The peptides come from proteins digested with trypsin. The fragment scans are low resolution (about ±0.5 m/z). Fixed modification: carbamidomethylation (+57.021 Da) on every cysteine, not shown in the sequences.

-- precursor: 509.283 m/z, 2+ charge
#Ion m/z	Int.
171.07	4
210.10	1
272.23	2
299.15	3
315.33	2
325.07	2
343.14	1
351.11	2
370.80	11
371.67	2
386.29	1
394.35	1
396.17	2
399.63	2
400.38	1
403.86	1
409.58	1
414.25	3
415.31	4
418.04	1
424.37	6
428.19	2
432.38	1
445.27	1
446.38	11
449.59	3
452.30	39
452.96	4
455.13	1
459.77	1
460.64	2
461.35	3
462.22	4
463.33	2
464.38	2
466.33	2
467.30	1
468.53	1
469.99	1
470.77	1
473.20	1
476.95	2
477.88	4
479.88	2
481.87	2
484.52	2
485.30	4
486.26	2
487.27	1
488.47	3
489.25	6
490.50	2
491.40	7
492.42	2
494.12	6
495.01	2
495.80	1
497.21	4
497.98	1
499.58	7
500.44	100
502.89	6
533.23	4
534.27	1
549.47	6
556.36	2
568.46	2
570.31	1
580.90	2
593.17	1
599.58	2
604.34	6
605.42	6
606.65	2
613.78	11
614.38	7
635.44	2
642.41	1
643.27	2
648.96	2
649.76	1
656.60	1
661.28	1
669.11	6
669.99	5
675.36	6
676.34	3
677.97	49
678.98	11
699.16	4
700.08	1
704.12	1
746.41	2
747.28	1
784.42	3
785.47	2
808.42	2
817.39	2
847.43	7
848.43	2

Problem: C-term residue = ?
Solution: It is lysine (K).

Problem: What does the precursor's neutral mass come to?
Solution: The neutral mass is 1016.551 Da, from (m/z − 1.00728) × 2.

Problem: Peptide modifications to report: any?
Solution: No.

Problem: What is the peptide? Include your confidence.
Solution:
1. VATAAAADVTK 0.99

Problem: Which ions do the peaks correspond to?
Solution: 462.22: y4; 533.23: y5; 604.34: y6; 675.36: y7; 746.41: y8; 847.43: y9; 171.07: b2; 414.25: b5; 485.30: b6; 556.36: b7; 325.07: b4-H2O; 500.44: precursor-H2O^2; 463.33: y4 isotope; 534.27: y5 isotope; 676.34: y7 isotope; 848.43: y9 isotope